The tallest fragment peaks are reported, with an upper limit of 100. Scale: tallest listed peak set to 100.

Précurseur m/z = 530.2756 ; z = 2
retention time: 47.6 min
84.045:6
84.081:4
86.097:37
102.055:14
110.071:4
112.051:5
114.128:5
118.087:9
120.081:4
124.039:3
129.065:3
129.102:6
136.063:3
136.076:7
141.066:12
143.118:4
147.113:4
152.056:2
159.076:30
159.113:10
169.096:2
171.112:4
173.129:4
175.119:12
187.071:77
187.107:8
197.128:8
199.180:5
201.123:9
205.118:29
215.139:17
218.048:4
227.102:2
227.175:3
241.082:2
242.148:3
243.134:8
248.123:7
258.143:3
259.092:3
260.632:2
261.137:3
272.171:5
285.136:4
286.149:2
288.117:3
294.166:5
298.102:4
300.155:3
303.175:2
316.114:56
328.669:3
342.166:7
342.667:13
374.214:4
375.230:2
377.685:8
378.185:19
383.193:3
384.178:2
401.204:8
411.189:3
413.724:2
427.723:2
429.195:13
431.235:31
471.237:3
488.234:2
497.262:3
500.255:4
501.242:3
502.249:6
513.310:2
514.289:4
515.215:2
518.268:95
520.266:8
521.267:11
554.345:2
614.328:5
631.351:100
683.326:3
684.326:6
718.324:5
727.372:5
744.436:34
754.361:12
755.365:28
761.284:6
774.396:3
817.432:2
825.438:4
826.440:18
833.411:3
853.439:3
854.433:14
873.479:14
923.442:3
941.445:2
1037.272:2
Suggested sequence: GEEILSGAQR - almost certain
Monoisotopic mass: 1058.5356 Da; Error: +1.0 ppm; Matched intensity: 62%; Bond coverage: 8 of 9; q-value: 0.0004; Measured neutral mass: 1058.537 Da; Order not shown by the fragments: G1-E2
Peak annotations: y1+ = 175.119, y2+ = 303.175, y3+ = 374.214, y4+ = 431.235, y5+ = 518.268, y6+ = 631.351, y7+ = 744.436, y8+ = 873.479, b2+ = 187.071, b3+ = 316.114, b4+ = 429.195, y2-NH3+ = 286.149, y5-H2O+ = 500.255, y5-NH3+ = 501.242, y6-NH3+ = 614.328, b3-H2O+ = 298.102, b4-H2O+ = 411.189, a2+ = 159.076, a3+ = 288.117, a4+ = 401.204, precursor-H2O++ = 521.267, int. GA = 129.065, int. LS-CO = 173.129, int. IL-CO = 199.180, int. LS = 201.123, int. EI-CO = 215.139, int. IL = 227.175, int. EE-H2O = 241.082, int. EI = 243.134, int. LSG = 258.143, int. EE = 259.092, immonium E-H2O = 84.045, immonium L/I = 86.097, immonium E = 102.055

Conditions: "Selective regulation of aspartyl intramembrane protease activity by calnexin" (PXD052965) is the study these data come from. Sample from Mus musculus. The peptides come from proteins digested with trypsin. Acquisition was done on Q Exactive HF.